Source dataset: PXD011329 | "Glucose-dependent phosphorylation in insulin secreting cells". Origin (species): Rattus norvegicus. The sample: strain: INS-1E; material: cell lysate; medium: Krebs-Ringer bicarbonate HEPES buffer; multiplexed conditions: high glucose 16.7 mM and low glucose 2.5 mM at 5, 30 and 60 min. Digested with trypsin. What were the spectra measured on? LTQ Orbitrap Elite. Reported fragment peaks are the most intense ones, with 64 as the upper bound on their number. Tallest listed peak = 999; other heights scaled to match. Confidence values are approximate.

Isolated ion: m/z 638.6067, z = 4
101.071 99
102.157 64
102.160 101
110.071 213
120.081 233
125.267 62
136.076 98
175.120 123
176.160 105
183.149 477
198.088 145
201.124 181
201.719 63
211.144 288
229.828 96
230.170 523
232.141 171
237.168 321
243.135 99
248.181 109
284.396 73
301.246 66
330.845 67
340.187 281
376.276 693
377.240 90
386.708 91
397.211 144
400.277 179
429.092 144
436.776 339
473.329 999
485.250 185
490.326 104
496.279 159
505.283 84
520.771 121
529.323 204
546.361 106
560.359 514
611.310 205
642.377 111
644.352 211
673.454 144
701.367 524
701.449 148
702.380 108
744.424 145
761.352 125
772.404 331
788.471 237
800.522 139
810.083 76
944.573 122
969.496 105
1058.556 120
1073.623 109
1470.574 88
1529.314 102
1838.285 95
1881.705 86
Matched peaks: y1 at 376.276; y2 at 473.329; y2²⁺ at 237.168; y3 at 560.359; y4 at 673.454; y5 at 788.471; y7 at 944.573; y8 at 1073.623; y10²⁺ at 642.377; b2 at 400.277; b3 at 529.323; b4 at 644.352; b5 at 701.367; b6 at 772.404; b8-H2O at 969.496; a1 at 301.246; PL-CO internal at 183.149; IS internal at 201.124; PL internal at 211.144; LE internal at 243.135; PLE internal at 340.187; PLEG internal at 397.211; PLEGV internal at 496.279; PLEGVD internal at 611.310; imm(Q) at 101.071; intact tag at 230.170
Potential peptides:
1. [+229.1629]-VAEN[+0.9840]GAQSAPLPLEGVDISPK[+229.1629] - 99%
Molecular formula: C107[13C]8H189N25[15N]2O37 | Calculated monoisotopic mass: 2550.3947 Da | Precursor error: +1.2 ppm | Matched intensity: 63% | Protein's organism: Rattus norvegicus